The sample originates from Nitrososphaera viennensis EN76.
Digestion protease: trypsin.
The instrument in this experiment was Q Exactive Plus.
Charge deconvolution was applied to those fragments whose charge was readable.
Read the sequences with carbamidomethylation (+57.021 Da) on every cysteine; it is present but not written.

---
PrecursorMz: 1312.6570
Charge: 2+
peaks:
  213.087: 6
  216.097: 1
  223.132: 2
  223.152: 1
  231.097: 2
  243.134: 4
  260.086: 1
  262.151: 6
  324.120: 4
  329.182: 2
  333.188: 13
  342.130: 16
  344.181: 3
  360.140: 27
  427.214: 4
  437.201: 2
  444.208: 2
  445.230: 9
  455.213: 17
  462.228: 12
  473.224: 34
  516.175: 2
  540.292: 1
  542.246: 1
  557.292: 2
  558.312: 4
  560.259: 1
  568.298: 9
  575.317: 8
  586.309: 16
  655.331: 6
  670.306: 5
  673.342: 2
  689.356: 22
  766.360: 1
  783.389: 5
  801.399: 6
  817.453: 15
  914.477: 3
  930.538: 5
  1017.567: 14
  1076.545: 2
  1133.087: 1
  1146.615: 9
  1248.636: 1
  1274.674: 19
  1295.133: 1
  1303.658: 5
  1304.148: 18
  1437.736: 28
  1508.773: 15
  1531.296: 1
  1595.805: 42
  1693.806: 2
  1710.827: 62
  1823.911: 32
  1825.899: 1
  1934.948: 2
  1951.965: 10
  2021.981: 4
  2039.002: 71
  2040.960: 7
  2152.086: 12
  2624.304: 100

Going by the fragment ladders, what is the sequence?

Precursor at m/z 1312.6570 and 2+, hence neutral mass 2623.299 Da.

y series | from C-terminus | start H2O + H+ (19.018):
y2 262.151: +243.133 = possibly D + K, or R + S (order not shown)
y3 333.188: +71.037 = A
y4 462.228: +129.040 = E
y5 575.317: +113.089 = L/I
y6 689.356: +114.039 = N
y7 817.453: +128.097 = K
y8 930.538: +113.085 = L/I
y9 1017.567: +87.029 = S
y10 1146.615: +129.048 = E
y11 1274.674: +128.059 = Q
y12 1437.736: +163.062 = Y
y13 1508.773: +71.037 = A
y14 1595.805: +87.032 = S
y15 1710.827: +115.022 = D
y16 1823.911: +113.084 = L/I
y17 1951.965: +128.054 = Q
y18 2039.002: +87.037 = S
y19 2152.086: +113.084 = L/I
Beyond the last y ion, up to the whole peptide (MH+): 472.22 = an unassigned stretch

Stepping through the b ions from the N-terminus, beginning from a proton (1.007):
b2 231.097: +230.090 = possibly E + T, or M + V (order not shown)
b3 360.140: +129.043 = E
b4 473.224: +113.084 = L/I
b5 586.309: +113.085 = L/I
b6 673.342: +87.033 = S
b7 801.399: +128.057 = Q
b8 914.477: +113.078 = L/I

That gives [230.090]ELLSQLDSAYQESLKNLEA[243.133]; these steps do not settle the rest. L stands for leucine or isoleucine, which have the same mass.

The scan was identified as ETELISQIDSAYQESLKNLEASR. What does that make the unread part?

The gap of 230.090 is ET, calculated 230.090.
The gap of 243.133 is SR, calculated 243.133.
Total: 2623.298 Da calculated, 2623.299 Da from the precursor.

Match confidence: very high, 99%
Peak identities:
y2	262.15
y3	333.19
y4	462.23
y5	575.32
y6	689.36
y7	817.45
y8	930.54
y9	1017.57
y10	1146.62
y11	1274.67
y12	1437.74
y13	1508.77
y14	1595.81
y15	1710.83
y16	1823.91
y17	1951.97
y18	2039.00
y19	2152.09
y19++	1076.55
y20++	1133.09
b2	231.10
b3	360.14
b4	473.22
b5	586.31
b6	673.34
b7	801.40
b8	914.48
y15-NH3	1693.81
y17-NH3	1934.95
y18-NH3	2021.98
b2-H2O	213.09
b3-H2O	342.13
b4-H2O	455.21
b5-H2O	568.30
b6-H2O	655.33
b7-H2O	783.39
a4	445.23
a5	558.31
precursor-H2O++	1303.66
precursor-NH3++	1304.15
precursor	2624.30
internal-SQ	216.10
internal-EL	243.13
internal-ISQ	329.18
internal-TEL	344.18
internal-SQID	444.21